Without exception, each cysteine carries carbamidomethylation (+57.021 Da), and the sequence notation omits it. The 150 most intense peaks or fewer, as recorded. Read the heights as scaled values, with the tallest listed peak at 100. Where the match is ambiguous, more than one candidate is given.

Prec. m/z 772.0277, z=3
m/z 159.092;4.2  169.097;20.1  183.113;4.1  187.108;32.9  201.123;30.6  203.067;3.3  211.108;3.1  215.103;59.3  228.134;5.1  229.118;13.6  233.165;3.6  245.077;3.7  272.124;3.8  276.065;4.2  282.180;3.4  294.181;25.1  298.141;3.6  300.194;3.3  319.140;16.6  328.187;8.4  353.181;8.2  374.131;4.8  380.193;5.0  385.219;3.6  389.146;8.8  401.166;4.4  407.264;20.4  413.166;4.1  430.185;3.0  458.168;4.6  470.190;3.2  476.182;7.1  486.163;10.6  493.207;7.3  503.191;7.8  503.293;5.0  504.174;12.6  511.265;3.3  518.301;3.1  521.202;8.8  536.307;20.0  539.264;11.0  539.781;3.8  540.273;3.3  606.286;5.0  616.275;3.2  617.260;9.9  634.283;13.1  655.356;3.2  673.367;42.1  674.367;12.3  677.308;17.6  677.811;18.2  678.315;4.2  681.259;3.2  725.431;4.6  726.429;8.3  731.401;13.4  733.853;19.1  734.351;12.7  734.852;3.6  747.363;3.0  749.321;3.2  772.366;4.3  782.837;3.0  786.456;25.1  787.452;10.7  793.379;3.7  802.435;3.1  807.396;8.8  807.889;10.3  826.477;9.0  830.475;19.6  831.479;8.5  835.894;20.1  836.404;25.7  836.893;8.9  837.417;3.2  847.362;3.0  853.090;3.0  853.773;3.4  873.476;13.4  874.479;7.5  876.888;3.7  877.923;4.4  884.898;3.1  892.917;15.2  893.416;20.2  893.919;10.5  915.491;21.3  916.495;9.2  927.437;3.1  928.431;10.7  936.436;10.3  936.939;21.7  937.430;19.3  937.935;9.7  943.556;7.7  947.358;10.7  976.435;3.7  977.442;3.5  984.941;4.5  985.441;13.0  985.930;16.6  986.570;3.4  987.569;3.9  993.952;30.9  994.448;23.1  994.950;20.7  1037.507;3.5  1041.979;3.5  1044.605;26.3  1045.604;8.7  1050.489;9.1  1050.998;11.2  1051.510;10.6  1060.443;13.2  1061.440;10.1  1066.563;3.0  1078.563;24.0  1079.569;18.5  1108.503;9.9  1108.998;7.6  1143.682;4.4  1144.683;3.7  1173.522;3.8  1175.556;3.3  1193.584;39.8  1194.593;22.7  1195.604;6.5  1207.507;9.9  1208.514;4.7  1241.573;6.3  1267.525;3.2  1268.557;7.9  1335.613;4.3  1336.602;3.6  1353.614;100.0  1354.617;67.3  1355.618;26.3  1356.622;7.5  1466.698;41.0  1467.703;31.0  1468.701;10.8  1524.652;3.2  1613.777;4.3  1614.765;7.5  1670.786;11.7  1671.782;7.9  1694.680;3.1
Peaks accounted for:
m/z 294.181: y2
m/z 407.264: y3
m/z 536.307: y4
m/z 673.367: y5
m/z 786.456: y6
m/z 915.491: y7
m/z 1078.563: y8
m/z 539.781: y8++
m/z 1193.584: y9
m/z 1353.614: y10
m/z 677.308: y10++
m/z 1466.698: y11
m/z 733.853: y11++
m/z 1613.777: y12
m/z 1670.786: y13
m/z 835.894: y13++
m/z 892.917: y14++
m/z 936.436: y15++
m/z 993.952: y16++
m/z 1050.489: y17++
m/z 215.103: b2
m/z 328.187: b3
m/z 518.301: y4-H2O
m/z 655.356: y5-H2O
m/z 385.219: y6-NH3++
m/z 1335.613: y10-H2O
m/z 927.437: y15-H2O++
m/z 984.941: y16-H2O++
m/z 985.441: y16-NH3++
m/z 1041.979: y17-NH3++
m/z 187.108: a2
m/z 300.194: a3
m/z 201.123: int(DL-CO)
m/z 203.067: int(N[Deamidated]S)
m/z 229.118: int(DL)
m/z 276.065: int(CD)
m/z 319.140: int(NGF)
m/z 374.131: int(N[Deamidated]SNG)
m/z 380.193: int(ELH)
m/z 389.146: int(ICD)
m/z 674.367: y5 iso1
m/z 677.811: y10++ iso1
m/z 678.315: y10++ iso2
m/z 734.351: y11++ iso1
m/z 734.852: y11++ iso2
m/z 787.452: y6 iso1
m/z 893.416: y14++ iso1
m/z 893.919: y14++ iso2
m/z 916.495: y7 iso1
m/z 936.939: y15++ iso1
m/z 994.448: y16++ iso1
m/z 994.950: y16++ iso2
m/z 1050.998: y17++ iso1
m/z 1079.569: y8 iso1
m/z 1194.593: y9 iso1
m/z 1195.604: y9 iso2
m/z 1354.617: y10 iso1
m/z 1355.618: y10 iso2
m/z 1356.622: y10 iso3
m/z 1467.703: y11 iso1
m/z 1468.701: y11 iso2
m/z 1671.782: y13 iso1
Candidates, best first:
1) VDLN[Deamidated]SNGFICDYELHELFK [60%]
2) VDLNSN[Deamidated]GFICDYELHELFK [40%]
The peaks do not settle the modification site.
Protein match: Plastin-3 (PLS3, P13797) | Residues: 24-42 | Protein's organism: Homo sapiens

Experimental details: organism=Homo sapiens. Recorded for this sample: run type: fraction series; strain: MHCC97H; material: cells; health: hepatocellular carcinoma; method: Q Exactive, data-dependent LC-MS/MS; fraction: fraction 8. Spectra were acquired by HCD fragmentation.